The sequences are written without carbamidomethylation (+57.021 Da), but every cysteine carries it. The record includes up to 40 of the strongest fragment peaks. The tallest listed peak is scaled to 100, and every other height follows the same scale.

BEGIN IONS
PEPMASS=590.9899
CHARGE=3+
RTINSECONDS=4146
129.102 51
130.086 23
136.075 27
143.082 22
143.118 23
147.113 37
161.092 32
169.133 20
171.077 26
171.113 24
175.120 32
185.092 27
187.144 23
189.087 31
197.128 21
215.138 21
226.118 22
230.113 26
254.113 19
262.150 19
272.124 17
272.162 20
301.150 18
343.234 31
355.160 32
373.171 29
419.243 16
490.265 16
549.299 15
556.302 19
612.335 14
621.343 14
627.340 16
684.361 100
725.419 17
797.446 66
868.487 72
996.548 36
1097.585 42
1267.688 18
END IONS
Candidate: STTTIGLTQALGAHLMR
Estimated confidence: 0.99
Modified residues: none; Calculated mass: 1769.9458 Da; Explained intensity: 67%; Cleavages seen: 11 of 16; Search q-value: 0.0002; Source protein: C-1-tetrahydrofolate synthase, cytoplasmic (DPMN_089028, A0A9D4KVM2); Location: 308-324; Order not shown by the fragments: S1-T2, T3-I5, G6-L7, L15-M16
Fragment assignments:
* 143.118 = IG-CO internal
* 161.092 = a2
* 171.077 = b2-H2O
* 171.113 = IG internal
* 175.120 = y1
* 187.144 = TI-CO internal
* 189.087 = b2
* 197.128 = TI-H2O internal
* 215.138 = TI internal
* 230.113 = TQ internal
* 272.124 = b3-H2O
* 272.162 = TIG internal
* 301.150 = TQA internal
* 373.171 = b4-H2O
* 419.243 = y3
* 490.265 = y9-NH3 2+
* 549.299 = y10 2+
* 556.302 = y4
* 627.340 = y5
* 684.361 = y6
* 797.446 = y7
* 868.487 = y8
* 996.548 = y9
* 1097.585 = y10
* 1267.688 = y12

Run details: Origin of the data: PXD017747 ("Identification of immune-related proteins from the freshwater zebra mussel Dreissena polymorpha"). Source species: Dreissena polymorpha. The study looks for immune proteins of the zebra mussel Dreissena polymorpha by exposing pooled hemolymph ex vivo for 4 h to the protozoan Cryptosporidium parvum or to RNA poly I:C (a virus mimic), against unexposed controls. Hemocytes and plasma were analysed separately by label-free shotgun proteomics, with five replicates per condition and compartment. Digestion enzyme: trypsin. The measurements were made on Q Exactive HF.